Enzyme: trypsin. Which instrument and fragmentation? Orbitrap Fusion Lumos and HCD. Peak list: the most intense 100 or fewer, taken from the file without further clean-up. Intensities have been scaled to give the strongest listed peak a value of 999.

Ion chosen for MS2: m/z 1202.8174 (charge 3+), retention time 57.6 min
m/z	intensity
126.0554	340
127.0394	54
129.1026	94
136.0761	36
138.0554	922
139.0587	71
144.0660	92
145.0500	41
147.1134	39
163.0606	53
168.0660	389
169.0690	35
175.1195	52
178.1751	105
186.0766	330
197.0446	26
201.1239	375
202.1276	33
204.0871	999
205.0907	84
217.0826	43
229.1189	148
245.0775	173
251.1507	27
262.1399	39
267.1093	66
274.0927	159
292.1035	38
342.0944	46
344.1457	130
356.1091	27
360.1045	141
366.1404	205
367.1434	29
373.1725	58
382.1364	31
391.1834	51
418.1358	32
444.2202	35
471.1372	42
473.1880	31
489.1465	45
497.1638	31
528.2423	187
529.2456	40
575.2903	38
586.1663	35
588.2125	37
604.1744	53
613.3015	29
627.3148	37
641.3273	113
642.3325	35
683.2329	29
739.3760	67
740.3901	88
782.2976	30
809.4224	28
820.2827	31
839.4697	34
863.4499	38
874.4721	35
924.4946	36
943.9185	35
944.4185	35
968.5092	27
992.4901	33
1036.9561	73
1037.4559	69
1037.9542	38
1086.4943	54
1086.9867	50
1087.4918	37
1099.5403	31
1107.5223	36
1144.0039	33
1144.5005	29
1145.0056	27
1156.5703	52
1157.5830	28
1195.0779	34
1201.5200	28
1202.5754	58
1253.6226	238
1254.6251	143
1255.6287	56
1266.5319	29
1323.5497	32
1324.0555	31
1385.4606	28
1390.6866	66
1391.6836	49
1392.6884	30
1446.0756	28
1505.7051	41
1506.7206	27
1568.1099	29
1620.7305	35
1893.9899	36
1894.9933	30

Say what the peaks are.
a2 = 201.1239 | y11 = 1253.6226 | y4 = 528.2423 | b2 = 229.1189 | y11 iso1 = 1254.6251 | int(DED) = 360.1045 | b3 = 344.1457 | y5 = 641.3273 | y1-H2O = 129.1026 | y6 = 740.3901 | y18++ = 1036.9561 | y18++ iso1 = 1037.4559 | y12 = 1390.6866 | y3-H2O = 373.1725 | y11 iso2 = 1255.6287 | y19++ = 1086.4943 | y10 = 1156.5703 | y3 = 391.1834 | y19++ iso1 = 1086.9867 | y12 iso1 = 1391.6836 | int(DED-H2O) = 342.0944 | int(DEDE) = 489.1465 | y13 = 1505.7051 | y4 iso1 = 529.2456 | y1 = 147.1134 | y2 = 262.1399 | y18++ iso2 = 1037.9542 | b5 = 588.2125 | y11++ = 627.3148 | y19++ iso2 = 1087.4918 | y14 = 1620.7305 | y5 iso1 = 642.3325 | y16++ iso1 = 944.4185 | y16++ = 943.9185 | y7 = 839.4697 | y20++ = 1144.0039 | a2 iso1 = 202.1276 | y23++ = 1323.5497 | int(HED) = 382.1364 | y23++ iso1 = 1324.0555 | int(HEDD) = 497.1638 | b4 = 473.1880 | y9 = 1099.5403 | y12 iso2 = 1392.6884 | int(PGMEVV) = 613.3015 | y20++ iso1 = 1144.5005 | y10 iso1 = 1157.5830 | y20++ iso2 = 1145.0056 | y13 iso1 = 1506.7206 | y8 = 968.5092

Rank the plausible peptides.
DLDEDEDEDEDDVGEHEDDHPGMEVVLHEDK (near certain)